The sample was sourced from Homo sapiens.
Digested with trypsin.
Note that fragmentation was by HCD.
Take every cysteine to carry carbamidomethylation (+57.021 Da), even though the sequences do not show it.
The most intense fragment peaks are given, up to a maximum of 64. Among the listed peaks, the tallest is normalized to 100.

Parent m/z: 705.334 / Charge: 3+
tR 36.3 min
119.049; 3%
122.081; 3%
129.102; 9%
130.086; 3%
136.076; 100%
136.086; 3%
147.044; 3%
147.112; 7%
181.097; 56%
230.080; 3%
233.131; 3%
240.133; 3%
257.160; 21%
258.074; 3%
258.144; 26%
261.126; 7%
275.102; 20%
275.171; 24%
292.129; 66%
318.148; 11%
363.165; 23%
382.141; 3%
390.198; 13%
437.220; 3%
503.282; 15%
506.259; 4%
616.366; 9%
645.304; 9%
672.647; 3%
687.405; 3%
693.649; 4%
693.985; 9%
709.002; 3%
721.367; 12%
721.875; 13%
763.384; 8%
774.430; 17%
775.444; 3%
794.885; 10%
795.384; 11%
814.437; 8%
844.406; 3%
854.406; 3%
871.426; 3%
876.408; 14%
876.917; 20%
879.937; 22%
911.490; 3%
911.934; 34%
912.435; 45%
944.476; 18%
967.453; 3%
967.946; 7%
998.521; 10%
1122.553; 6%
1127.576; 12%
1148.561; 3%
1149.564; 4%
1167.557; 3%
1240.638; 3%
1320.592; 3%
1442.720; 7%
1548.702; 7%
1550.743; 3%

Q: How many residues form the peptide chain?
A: 18 residues.

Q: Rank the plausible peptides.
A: YQAYM(ox)SNLESHSAILDQK (almost certain)

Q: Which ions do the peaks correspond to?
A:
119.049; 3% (?)
122.081; 3% (?)
129.102; 9% (y1-18)
130.086; 3% (y1-17)
136.076; 100% (immonium Y)
136.086; 3% (?)
147.044; 3% (?)
147.112; 7% (y1)
181.097; 56% (?)
230.080; 3% (?)
233.131; 3% (?)
240.133; 3% (?)
257.160; 21% (y2-18)
258.074; 3% (?)
258.144; 26% (y2-17)
261.126; 7% (?)
275.102; 20% (b2-17)
275.171; 24% (y2)
292.129; 66% (b2)
318.148; 11% (?)
363.165; 23% (b3)
382.141; 3% (AYM(ox) internal)
390.198; 13% (y3)
437.220; 3% (?)
503.282; 15% (y4)
506.259; 4% (?)
616.366; 9% (y5)
645.304; 9% (?)
672.647; 3% (?)
687.405; 3% (y6)
693.649; 4% (?)
693.985; 9% (?)
709.002; 3% (?)
721.367; 12% (y13^2)
721.875; 13% (y13^2+i)
763.384; 8% (?)
774.430; 17% (y7)
775.444; 3% (?)
794.885; 10% (y14^2)
795.384; 11% (y14^2+i)
814.437; 8% (?)
844.406; 3% (?)
854.406; 3% (?)
871.426; 3% (?)
876.408; 14% (y15^2)
876.917; 20% (y15^2+i)
879.937; 22% (y16-64^2)
911.490; 3% (y8)
911.934; 34% (y16^2)
912.435; 45% (y16^2+i)
944.476; 18% (?)
967.453; 3% (y17-17^2)
967.946; 7% (y17-17^2+i)
998.521; 10% (y9)
1122.553; 6% (?)
1127.576; 12% (y10)
1148.561; 3% (?)
1149.564; 4% (?)
1167.557; 3% (?)
1240.638; 3% (?)
1320.592; 3% (?)
1442.720; 7% (?)
1548.702; 7% (?)
1550.743; 3% (?)

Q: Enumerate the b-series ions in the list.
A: b2 and b3.

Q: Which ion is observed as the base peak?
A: Ion: immonium Y. m/z: 136.076. Corresponds to the immonium ion of tyrosine.

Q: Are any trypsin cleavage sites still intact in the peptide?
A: The peptide contains none.

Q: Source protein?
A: Kinetochore protein NDC80 homolog (NDC80, O14777), residues 310 to 327.